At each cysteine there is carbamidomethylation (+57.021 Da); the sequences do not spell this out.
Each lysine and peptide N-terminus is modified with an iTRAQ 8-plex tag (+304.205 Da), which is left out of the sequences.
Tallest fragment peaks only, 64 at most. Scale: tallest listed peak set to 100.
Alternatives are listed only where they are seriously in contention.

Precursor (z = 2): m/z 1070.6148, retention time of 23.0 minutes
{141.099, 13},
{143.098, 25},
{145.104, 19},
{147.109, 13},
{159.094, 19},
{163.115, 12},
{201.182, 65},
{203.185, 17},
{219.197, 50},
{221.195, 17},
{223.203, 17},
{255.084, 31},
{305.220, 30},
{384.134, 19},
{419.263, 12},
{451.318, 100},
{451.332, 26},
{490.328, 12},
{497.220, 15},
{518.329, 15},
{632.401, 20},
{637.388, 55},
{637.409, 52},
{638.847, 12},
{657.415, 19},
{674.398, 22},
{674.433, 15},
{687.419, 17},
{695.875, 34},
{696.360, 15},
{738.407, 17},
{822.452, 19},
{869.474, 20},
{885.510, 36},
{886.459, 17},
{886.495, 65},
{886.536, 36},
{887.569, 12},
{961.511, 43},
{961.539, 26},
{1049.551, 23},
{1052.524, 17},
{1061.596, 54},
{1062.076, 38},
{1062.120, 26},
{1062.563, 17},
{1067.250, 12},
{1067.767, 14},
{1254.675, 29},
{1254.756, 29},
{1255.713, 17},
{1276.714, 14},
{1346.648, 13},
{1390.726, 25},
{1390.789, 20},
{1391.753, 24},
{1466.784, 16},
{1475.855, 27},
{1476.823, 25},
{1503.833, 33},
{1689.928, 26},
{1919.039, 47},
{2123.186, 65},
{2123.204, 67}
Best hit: NVRPDYLNNIWK
Estimated probability: 99%
Mods: only the fixed ones | Monoisotopic mass: 2139.2050 Da | Matched intensity: 35% | Backbone bonds with an ion: 9 of 11 | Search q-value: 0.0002 | Stretches of unproven order: P4-D5, L7-N8
Identified fragments: 451.318 is y1+ +K; 637.388 is y2+ +W; 1466.784 is y9+; 419.263 is b1+ +N; 518.329 is b2+ +V; 674.433 is b3+ +R; 886.495 is b5+ +PD; 1049.551 is b6+ +Y; 1276.714 is b8+ +LN; 638.847 is b8++; 1390.726 is b9+ +N; 695.875 is b9++; 1503.833 is b10+ +I; 1689.928 is b11+ +W; 961.539 is y5-NH3+; 869.474 is b5-NH3+; 490.328 is a2+; 1061.596 is prec-H2O++; 1062.076 is prec-NH3++; 159.094 is immonium W

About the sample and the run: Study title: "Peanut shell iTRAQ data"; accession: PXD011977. Species of origin: Arachis hypogaea. Sample conditions: run type: fraction series; material: shell; extract: high-pH reversed-phase peptide fraction; itraq channels: mixed treatment conditions. The proteins were cleaved with trypsin. Mass spectrometer: TripleTOF 5600.